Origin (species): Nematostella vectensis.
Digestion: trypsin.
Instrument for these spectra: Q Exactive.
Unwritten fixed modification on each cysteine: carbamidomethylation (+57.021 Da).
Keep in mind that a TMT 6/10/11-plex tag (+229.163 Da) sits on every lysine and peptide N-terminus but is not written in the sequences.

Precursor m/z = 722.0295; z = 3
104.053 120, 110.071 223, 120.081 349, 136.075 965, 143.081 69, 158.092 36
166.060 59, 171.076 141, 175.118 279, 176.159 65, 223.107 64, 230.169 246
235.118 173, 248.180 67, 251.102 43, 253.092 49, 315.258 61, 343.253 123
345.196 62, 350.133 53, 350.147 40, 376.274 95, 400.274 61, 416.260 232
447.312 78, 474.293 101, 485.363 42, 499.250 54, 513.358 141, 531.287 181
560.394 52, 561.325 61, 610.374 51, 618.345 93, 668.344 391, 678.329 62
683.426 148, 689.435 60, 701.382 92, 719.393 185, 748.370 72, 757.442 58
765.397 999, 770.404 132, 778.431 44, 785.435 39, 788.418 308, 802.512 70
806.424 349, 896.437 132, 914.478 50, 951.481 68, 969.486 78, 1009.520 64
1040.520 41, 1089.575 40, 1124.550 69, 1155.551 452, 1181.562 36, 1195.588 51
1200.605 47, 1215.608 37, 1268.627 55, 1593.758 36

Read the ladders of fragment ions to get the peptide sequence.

For the precursor at m/z 722.0295 in charge state 3+, the neutral mass is 2163.067 Da.

y ladder from the C-terminus, baseline water + proton = 19.018:
y1 175.118: +156.100 = R
y3 416.260: +241.142 = a gap that may be L/I + Q (this step gives no order)
y4 531.287: +115.027 = D
y5 668.344: +137.057 = H
y6 765.397: +97.053 = P
y7 896.437: +131.040 = M
y8 1009.520: +113.083 = L/I
y9 1124.550: +115.030 = D
y10 1195.588: +71.038 = A
Taking the last y ion from MH+ leaves 968.49 = a gap that this step does not resolve

The b ladder begins at 1.007 (a proton) and is read from the N-terminus:
b1 343.253: +342.246 = L/I with the terminal +229.16
b2 474.293: +131.040 = M
b3 561.325: +87.032 = S
b4 618.345: +57.020 = G
b5 719.393: +101.048 = T
b6 806.424: +87.031 = S
b7 969.486: +163.062 = Y
b8 1040.520: +71.034 = A
b9 1155.551: +115.031 = D
b10 1268.627: +113.076 = L/I

Reading, N- to C-terminus: LMSGTSYADLMPHD(241.142 Da)R (unresolved stretches are given as masses). I and L are not distinguished.

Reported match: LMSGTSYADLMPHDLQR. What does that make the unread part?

The gap of 241.142 is LQ, calculated 241.143.
Whole peptide: calculated 2163.066 Da, measured 2163.067.

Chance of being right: 0.99
Marked peaks:
104.053 immonium M
110.071 immonium H
136.075 immonium Y
158.092 y1-NH3
175.118 y1
223.107 internal SY-CO
230.169 cleaved tag
235.118 internal PH
251.102 internal SY
253.092 internal HD
315.258 a1
343.253 b1
350.133 internal YAD
350.147 internal PHD
416.260 y3
474.293 b2
531.287 y4
561.325 b3
618.345 b4
668.344 y5
701.382 b5-H2O
719.393 b5
748.370 y6-NH3
765.397 y6
778.431 a6
788.418 b6-H2O
806.424 b6
896.437 y7
951.481 b7-H2O
969.486 b7
1009.520 y8
1040.520 b8
1124.550 y9
1155.551 b9
1195.588 y10
1268.627 b10